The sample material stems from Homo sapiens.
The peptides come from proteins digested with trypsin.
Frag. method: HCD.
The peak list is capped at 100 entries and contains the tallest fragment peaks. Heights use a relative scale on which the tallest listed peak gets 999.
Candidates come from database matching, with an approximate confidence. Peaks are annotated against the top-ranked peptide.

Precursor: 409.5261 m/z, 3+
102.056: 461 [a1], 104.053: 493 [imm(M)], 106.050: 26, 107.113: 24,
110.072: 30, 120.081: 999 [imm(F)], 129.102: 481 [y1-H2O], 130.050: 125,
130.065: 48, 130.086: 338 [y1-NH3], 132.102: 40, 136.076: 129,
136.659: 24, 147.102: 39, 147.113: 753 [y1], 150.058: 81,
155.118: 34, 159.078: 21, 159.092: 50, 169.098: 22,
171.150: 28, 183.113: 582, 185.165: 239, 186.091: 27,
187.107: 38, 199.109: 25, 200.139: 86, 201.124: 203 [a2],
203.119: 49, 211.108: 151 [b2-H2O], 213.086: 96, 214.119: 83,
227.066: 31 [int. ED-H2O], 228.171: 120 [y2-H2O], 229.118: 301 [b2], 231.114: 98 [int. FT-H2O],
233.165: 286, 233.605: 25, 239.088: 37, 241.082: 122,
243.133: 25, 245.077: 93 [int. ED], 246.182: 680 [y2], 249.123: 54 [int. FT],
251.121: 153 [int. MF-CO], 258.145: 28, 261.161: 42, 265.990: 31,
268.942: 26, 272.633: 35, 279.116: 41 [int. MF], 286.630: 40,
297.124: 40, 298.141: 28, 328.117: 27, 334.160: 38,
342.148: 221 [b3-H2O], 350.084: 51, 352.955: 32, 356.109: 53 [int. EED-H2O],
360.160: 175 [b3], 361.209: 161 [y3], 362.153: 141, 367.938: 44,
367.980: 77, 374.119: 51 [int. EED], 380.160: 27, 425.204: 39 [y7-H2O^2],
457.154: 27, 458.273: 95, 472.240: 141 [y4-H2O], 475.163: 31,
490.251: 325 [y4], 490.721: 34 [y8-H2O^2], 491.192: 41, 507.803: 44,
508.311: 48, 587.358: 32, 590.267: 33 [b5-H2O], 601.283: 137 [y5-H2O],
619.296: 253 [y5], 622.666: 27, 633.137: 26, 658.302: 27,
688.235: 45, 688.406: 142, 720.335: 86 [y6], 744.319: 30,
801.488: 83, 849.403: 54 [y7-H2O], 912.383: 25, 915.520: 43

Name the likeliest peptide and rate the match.
EVMFTEEDVK
Confidence in the match: 0.99

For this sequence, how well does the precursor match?
By calculation the m/z is 409.5252, which means an error of +2.3 ppm.

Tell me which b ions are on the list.
b2 and b3.

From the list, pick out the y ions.
y1, y2, y3, y4, y5 and y6.

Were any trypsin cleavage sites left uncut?
The peptide contains none.